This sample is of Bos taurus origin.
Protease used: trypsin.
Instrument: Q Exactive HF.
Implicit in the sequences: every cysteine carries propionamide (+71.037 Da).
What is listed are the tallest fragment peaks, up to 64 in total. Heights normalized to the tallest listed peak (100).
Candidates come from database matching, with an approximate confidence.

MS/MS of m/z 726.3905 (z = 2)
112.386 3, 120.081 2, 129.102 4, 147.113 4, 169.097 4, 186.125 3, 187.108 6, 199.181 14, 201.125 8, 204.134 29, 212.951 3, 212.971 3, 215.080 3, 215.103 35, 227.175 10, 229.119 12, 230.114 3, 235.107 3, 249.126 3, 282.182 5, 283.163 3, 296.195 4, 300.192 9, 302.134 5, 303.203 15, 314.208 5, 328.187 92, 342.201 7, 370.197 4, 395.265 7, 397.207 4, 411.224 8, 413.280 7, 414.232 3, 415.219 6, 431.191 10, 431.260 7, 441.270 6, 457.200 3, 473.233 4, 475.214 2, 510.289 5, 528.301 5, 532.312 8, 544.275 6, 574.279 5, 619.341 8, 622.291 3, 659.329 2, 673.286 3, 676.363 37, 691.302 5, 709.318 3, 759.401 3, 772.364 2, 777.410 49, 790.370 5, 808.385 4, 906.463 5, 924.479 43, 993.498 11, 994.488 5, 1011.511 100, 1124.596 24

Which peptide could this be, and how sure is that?
VDLLSFTGSTQVGK
Match confidence: high, 99%
Competing matches: nothing close

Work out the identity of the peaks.
m/z 1011.511: y10
m/z 328.187: b3
m/z 777.410: y8
m/z 924.479: y9
m/z 676.363: y7
m/z 215.103: b2
m/z 204.134: y2
m/z 1124.596: y11
m/z 303.203: y3
m/z 199.181: int. LL-28
m/z 229.119: int. DL
m/z 993.498: y10-18
m/z 227.175: int. LL
m/z 300.192: a3
m/z 619.341: y6
m/z 201.125: int. LS
m/z 532.312: y5
m/z 342.201: int. DLL
m/z 431.260: y4
m/z 441.270: b4
m/z 187.108: a2
m/z 906.463: y9-18
m/z 528.301: b5
m/z 314.208: int. LLS
m/z 994.488: y10-17
m/z 510.289: b5-18
m/z 147.113: y1
m/z 296.195: int. LLS-18
m/z 129.102: y1-18
m/z 759.401: y8-18
m/z 230.114: int. TQ
m/z 414.232: y4-17
m/z 235.107: int. SF
m/z 186.125: y2-18
m/z 249.126: int. FT
m/z 120.081: imm. F

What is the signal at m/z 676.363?
That's y7 at m/z 676.363, in other words the last 7 residues (GSTQVGK), charge 1+.